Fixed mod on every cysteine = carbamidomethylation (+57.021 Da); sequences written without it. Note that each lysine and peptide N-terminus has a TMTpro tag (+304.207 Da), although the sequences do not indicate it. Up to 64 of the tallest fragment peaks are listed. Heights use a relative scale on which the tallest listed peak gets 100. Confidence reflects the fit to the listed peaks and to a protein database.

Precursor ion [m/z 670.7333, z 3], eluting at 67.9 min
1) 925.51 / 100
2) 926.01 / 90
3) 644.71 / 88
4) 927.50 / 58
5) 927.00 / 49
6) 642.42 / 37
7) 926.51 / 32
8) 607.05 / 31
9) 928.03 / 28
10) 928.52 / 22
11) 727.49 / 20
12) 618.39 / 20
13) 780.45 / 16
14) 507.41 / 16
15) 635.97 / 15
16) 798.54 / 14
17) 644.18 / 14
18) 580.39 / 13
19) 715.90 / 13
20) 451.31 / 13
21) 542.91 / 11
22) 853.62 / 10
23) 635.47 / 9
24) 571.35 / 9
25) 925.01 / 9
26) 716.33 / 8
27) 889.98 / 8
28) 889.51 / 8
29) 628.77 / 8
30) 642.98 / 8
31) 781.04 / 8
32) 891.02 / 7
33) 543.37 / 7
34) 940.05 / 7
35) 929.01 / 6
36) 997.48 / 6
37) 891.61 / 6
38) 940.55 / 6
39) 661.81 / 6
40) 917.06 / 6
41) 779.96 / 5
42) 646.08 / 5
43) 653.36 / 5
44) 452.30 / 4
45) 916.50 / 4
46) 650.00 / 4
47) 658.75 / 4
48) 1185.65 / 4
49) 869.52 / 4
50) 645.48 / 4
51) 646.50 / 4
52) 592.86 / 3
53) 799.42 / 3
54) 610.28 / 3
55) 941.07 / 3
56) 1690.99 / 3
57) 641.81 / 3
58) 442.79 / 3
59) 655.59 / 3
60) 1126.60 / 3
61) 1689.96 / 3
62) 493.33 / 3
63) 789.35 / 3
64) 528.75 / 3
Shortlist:
  FKEAGAAFEK (firm)
Mods: only the fixed ones | Formula: C75[13C]21H151N15[15N]6O24 | Calculated mass: 2009.1767 Da | Mass error: +0.7 ppm | Intensity explained: 22% | Backbone bonds with an ion: 9 of 9 | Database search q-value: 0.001 | Organism: Streptomyces formicae | Peptide ends: one end was not made by the enzyme
Annotated peaks:
1) 925.51 / 100 = n/a
2) 926.01 / 90 = n/a
3) 644.71 / 88 = n/a
4) 927.50 / 58 = n/a
5) 927.00 / 49 = n/a
6) 642.42 / 37 = b7^2
7) 926.51 / 32 = n/a
8) 607.05 / 31 = b6^2
9) 928.03 / 28 = n/a
10) 928.52 / 22 = n/a
11) 727.49 / 20 = y3
12) 618.39 / 20 = n/a
13) 780.45 / 16 = n/a
14) 507.41 / 16 = b3^2
15) 635.97 / 15 = n/a
16) 798.54 / 14 = y4
17) 644.18 / 14 = n/a
18) 580.39 / 13 = y2
19) 715.90 / 13 = b8^2
20) 451.31 / 13 = y1
21) 542.91 / 11 = b4^2
22) 853.62 / 10 = n/a
23) 635.47 / 9 = n/a
24) 571.35 / 9 = b5^2
25) 925.01 / 9 = n/a
26) 716.33 / 8 = n/a
27) 889.98 / 8 = n/a
28) 889.51 / 8 = n/a
29) 628.77 / 8 = n/a
30) 642.98 / 8 = n/a
31) 781.04 / 8 = n/a
32) 891.02 / 7 = n/a
33) 543.37 / 7 = n/a
34) 940.05 / 7 = n/a
35) 929.01 / 6 = n/a
36) 997.48 / 6 = y7
37) 891.61 / 6 = n/a
38) 940.55 / 6 = n/a
39) 661.81 / 6 = n/a
40) 917.06 / 6 = n/a
41) 779.96 / 5 = y9^2
42) 646.08 / 5 = n/a
43) 653.36 / 5 = n/a
44) 452.30 / 4 = n/a
45) 916.50 / 4 = n/a
46) 650.00 / 4 = n/a
47) 658.75 / 4 = n/a
48) 1185.65 / 4 = n/a
49) 869.52 / 4 = y5
50) 645.48 / 4 = n/a
51) 646.50 / 4 = n/a
52) 592.86 / 3 = n/a
53) 799.42 / 3 = y4 M+1
54) 610.28 / 3 = n/a
55) 941.07 / 3 = n/a
56) 1690.99 / 3 = n/a
57) 641.81 / 3 = n/a
58) 442.79 / 3 = b2^2
59) 655.59 / 3 = n/a
60) 1126.60 / 3 = y8
61) 1689.96 / 3 = n/a
62) 493.33 / 3 = n/a
63) 789.35 / 3 = n/a
64) 528.75 / 3 = n/a

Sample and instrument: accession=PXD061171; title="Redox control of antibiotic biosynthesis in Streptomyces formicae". Biological source: Streptomyces formicae. Conditions of this sample: material: whole-cell biomass; medium: SFM agar; time: 5 days growth. The protein sample was treated with trypsin for digestion. Spectra were acquired by CID fragmentation; the instrument was Orbitrap Eclipse. Fragments were measured at unit resolution, so match them within 0.5 m/z.